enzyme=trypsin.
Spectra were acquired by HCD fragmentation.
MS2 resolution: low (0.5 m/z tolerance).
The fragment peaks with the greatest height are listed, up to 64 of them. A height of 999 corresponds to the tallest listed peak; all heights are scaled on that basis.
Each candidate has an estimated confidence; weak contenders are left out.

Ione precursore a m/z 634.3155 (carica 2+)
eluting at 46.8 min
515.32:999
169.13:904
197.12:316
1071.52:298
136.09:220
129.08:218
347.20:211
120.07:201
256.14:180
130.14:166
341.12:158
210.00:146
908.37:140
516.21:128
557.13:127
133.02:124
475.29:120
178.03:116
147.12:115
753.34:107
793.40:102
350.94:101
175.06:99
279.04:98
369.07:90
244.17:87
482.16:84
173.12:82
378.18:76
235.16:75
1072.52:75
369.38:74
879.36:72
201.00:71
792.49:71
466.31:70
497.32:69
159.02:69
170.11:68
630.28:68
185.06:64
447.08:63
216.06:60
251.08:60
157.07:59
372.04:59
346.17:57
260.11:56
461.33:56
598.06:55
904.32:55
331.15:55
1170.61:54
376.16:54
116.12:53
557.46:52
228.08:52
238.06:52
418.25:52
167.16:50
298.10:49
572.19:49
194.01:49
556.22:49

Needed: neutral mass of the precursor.
From (m/z − 1.00728) × 2 we get 1266.616 Da.

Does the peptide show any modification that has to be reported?
Modifications to report: none.

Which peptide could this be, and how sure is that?
PVYDYDPASLK
Confidence in the match: 99%
Competing matches: none in contention

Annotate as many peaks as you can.
129.08 [y1-H2O], 136.09 [Imm-Y], 147.12 [y1], 169.13 [a2], 197.12 [b2], 260.11 [y2], 347.20 [y3], 418.25 [y4], 475.29 [b4], 497.32 [y5-H2O], 515.32 [y5], 516.21 [y5 isotope], 630.28 [y6], 753.34 [b6], 793.40 [y7], 908.37 [y8], 1071.52 [y9], 1072.52 [y9 isotope], 1170.61 [y10]

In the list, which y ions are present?
y1, y2, y3, y4, y5, y6, y7, y8, y9 and y10.

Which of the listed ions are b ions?
b2, b4 and b6.

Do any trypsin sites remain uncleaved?
Zero missed sites.